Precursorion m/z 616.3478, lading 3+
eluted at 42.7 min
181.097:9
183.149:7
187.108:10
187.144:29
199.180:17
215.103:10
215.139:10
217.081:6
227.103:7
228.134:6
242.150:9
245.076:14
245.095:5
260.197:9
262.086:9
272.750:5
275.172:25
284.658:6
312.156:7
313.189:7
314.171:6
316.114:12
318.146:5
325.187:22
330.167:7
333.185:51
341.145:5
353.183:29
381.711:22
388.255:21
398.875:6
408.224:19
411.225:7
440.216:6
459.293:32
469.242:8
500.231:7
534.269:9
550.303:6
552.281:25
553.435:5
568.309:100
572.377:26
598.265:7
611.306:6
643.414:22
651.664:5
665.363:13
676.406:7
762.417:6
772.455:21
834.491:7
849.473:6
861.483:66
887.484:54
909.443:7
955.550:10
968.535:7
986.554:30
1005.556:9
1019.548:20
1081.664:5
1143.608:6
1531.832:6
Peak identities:
568.309 → b5
861.483 → b8
887.484 → y9
333.185 → b6^2
459.293 → y5
986.554 → y10
572.377 → y6
275.172 → y3
381.711 → b7^2
643.414 → y7
772.455 → y8
388.255 → y4
245.076 → int. DE
665.363 → b6
316.114 → int. DEA
187.108 → int. DV-CO
215.103 → int. DV
242.150 → int. AIG
469.242 → b4
312.156 → int. DVP
968.535 → y10-H2O
411.225 → int. PVVD
313.189 → int. AIGA
284.658 → b5^2
314.171 → int. VVD
762.417 → b7
217.081 → int. DE-CO
440.216 → int. PQDV
550.303 → b5-H2O
611.306 → int. PVVDEA
341.145 → int. PQD
Possible sequences:
1. KPQDVPPVVDEAIAIGAK 0.99
PTMs: none; Elemental formula: C83H139N21O26; Share of listed intensity explained: 65%; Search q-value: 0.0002; Protein match: CoA-binding domain-containing protein (CT1344, Q8KCR9); Protein positions: 78-95

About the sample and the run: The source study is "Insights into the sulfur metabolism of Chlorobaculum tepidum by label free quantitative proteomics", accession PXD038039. Sample origin: Chlorobaculum tepidum TLS. The sample: material: extracellular sulfur globules; time: 40 hours post incubation. The proteins underwent trypsin digestion. Fragmentation = HCD.